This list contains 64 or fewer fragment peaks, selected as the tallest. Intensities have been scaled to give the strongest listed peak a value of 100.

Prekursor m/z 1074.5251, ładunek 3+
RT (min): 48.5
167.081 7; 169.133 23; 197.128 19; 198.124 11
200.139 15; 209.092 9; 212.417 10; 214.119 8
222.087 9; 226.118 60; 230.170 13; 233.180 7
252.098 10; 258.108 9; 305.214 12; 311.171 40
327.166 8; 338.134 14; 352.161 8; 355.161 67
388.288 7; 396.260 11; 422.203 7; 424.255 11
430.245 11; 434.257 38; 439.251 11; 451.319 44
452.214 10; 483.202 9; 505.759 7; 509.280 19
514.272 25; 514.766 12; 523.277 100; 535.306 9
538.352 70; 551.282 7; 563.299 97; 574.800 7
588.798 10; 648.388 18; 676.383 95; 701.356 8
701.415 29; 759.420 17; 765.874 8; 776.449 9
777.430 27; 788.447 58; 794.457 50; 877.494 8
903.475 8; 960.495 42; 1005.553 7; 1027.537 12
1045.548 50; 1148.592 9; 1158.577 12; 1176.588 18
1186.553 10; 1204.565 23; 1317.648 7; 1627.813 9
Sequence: (tmtpro)-EEITM(ox)QGMPQEPVNIEDGDSYSK(tmtpro)
Estimated confidence: more likely than not
Lower-ranked matches: (tmtpro)-EEITMQGM(ox)PQEPVNIEDGDSYSK(tmtpro), less likely
The fragments leave the site open.
Neutral mass: 3220.553 Da
Assigned peaks (first sequence):
167.081 7 <n/a>; 169.133 23 <PV-CO internal>; 197.128 19 <PV internal>; 198.124 11 <PQ-CO internal>
200.139 15 <n/a>; 209.092 9 <n/a>; 212.417 10 <n/a>; 214.119 8 <VN internal>
222.087 9 <n/a>; 226.118 60 <PQ internal>; 230.170 13 <n/a>; 233.180 7 <n/a>
252.098 10 <n/a>; 258.108 9 <QE internal>; 305.214 12 <intact tag>; 311.171 40 <PVN internal>
327.166 8 <n/a>; 338.134 14 <SYS internal>; 352.161 8 <n/a>; 355.161 67 <PQE internal>
388.288 7 <n/a>; 396.260 11 <n/a>; 422.203 7 <n/a>; 424.255 11 <PVNI internal>
430.245 11 <n/a>; 434.257 38 <b1>; 439.251 11 <n/a>; 451.319 44 <y1>
452.214 10 <PQEP internal>; 483.202 9 <n/a>; 505.759 7 <n/a>; 509.280 19 <n/a>
514.272 25 <n/a>; 514.766 12 <n/a>; 523.277 100 <n/a>; 535.306 9 <a2>
538.352 70 <y2>; 551.282 7 <PQEPV internal>; 563.299 97 <b2>; 574.800 7 <n/a>
588.798 10 <n/a>; 648.388 18 <a3>; 676.383 95 <b3>; 701.356 8 <n/a>
701.415 29 <y3>; 759.420 17 <b4-H2O>; 765.874 8 <n/a>; 776.449 9 <n/a>
777.430 27 <b4>; 788.447 58 <y4>; 794.457 50 <n/a>; 877.494 8 <n/a>
903.475 8 <y5>; 960.495 42 <y6>; 1005.553 7 <n/a>; 1027.537 12 <n/a>
1045.548 50 <b7-CH4SO>; 1148.592 9 <n/a>; 1158.577 12 <n/a>; 1176.588 18 <b8-CH4SO>
1186.553 10 <y8-H2O>; 1204.565 23 <y8>; 1317.648 7 <y9>; 1627.813 9 <y12>

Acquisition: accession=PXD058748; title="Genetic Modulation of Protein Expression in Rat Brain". The analysed material came from Rattus norvegicus. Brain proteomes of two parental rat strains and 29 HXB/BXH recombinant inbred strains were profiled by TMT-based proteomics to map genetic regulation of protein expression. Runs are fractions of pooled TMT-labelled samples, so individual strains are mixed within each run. The sample: material: whole brain. Proteins were digested with trypsin. MS2 spectra: HCD, acquired on Orbitrap Fusion.